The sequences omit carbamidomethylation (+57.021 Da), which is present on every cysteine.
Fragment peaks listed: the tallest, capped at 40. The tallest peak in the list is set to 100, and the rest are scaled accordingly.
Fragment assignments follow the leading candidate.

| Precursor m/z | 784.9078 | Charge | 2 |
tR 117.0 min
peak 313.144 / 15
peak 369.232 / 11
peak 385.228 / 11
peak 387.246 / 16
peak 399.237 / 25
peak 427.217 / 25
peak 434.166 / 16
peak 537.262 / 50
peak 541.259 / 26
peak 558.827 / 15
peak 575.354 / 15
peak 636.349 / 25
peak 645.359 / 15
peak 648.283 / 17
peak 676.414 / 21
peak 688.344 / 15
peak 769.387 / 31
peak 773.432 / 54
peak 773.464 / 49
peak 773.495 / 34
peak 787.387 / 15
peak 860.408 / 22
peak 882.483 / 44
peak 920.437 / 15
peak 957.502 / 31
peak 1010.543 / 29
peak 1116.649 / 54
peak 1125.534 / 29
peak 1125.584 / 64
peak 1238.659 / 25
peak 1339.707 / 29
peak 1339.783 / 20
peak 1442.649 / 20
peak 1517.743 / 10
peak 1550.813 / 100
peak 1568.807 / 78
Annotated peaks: 427.217 b4-NH3 | 541.259 b5-H2O | 636.349 y5 | 882.483 y7 | 1010.543 y8 | 1125.584 y9 | 1238.659 y10 | 1339.707 y11 | 1568.807 precursor
Peptide: QTTLDQVFVNFTR, firm, 99%
Modifications: none; Monoisotopic mass: 1567.7995 Da; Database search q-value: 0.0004; From protein: ABCA1 (D915_005259, A0A4E0RYG7); Residues: 2298-2310; Organism: Fasciola hepatica; Neutral mass: 1567.801 Da; Order not shown by the fragments: Q1-T2, V7-F8, V9-R13

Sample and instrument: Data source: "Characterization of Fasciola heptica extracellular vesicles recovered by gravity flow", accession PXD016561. The specimen is from Fasciola hepatica. Sample details: material: extracellular vesicles from excretory-secretory products; time: adult stage, 5 h culture; extract: gravity flow dialysis isolation. Proteins were digested with trypsin.